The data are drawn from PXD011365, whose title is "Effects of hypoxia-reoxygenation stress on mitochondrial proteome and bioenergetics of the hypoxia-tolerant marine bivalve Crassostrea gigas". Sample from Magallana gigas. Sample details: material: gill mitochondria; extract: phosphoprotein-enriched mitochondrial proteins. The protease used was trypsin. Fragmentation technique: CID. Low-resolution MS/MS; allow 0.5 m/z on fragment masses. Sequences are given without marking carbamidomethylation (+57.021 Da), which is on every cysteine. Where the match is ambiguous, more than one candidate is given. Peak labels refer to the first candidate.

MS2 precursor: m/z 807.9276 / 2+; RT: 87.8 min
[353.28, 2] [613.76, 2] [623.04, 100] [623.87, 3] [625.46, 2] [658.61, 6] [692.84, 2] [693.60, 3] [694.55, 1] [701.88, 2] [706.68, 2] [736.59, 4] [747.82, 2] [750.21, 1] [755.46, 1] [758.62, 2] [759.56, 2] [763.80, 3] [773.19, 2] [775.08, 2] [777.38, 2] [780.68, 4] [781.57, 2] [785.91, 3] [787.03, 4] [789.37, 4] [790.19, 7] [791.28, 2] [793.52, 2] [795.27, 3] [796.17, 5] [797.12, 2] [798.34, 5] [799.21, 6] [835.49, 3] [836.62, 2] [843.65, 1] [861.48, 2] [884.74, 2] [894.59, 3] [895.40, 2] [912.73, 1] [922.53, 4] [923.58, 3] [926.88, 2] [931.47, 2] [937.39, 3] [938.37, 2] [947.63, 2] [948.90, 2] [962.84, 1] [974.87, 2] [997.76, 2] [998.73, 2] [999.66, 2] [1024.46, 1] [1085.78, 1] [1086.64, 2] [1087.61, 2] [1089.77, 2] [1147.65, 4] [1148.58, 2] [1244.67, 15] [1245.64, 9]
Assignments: y5 625.46, y7 +PL 835.49, y8 +S 922.53, y11 +PGA 1147.65, y12 +P 1244.67, y12 2+ 623.04, y14 2+ +SA 701.88, y15 2+ +L 758.62, b8 693.60, b8 M+1 694.55, y8 M+1 923.58, y11 M+1 1148.58, y12 M+1 1245.64
Call: VLSAPPGASPLSFSER
Estimated confidence: 99%
Molecular formula: C72H115N19O23 | Precursor error: -0.4 ppm | Observed mass: 1613.841 Da | Stretches of unproven order: S3-A4, P6-A8, P10-L11, S12-R16